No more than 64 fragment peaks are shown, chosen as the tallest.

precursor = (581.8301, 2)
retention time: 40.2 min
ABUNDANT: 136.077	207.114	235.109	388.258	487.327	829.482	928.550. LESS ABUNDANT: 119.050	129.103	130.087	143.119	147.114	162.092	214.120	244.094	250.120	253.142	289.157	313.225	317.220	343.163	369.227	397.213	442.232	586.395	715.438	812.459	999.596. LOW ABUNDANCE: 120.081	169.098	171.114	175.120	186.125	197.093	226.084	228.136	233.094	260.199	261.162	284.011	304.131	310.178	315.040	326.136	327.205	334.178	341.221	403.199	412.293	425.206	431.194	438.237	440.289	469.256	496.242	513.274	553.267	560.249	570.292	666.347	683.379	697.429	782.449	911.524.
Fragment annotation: y1 +K 147.114, y2 +I 260.199, y3 +G 317.220, y4 +A 388.258, y5 +V 487.327, y6 +V 586.395, y7 +E 715.438, y8 +N 829.482, y9 +V 928.550, y10 +A 999.596, b2 +YA 235.109, b3 +V 334.178, y1-H2O 129.103, y1-NH3 130.087, y7-H2O 697.429, y8-NH3 812.459, y9-NH3 911.524, b4-NH3 431.194, a2 207.114, AV-CO internal 143.119, AV internal 171.114, VN-CO internal 186.125, VN internal 214.120, NE-H2O internal 226.084, VAG internal 228.136, NE internal 244.094, VVAG internal 327.205, VAGI internal 341.221, VNE internal 343.163, VNEV internal 442.232, Y immonium 136.077
Putative peptide: YAVNEVVAGIK - 0.99
Formula: C53H87N13O16
Explained intensity: 82%
Backbone bonds with an ion: 10 of 10
Observed mass: 1161.646 Da

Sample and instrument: Sampled organism(s): Homo sapiens. MS2 fragmentation method: HCD.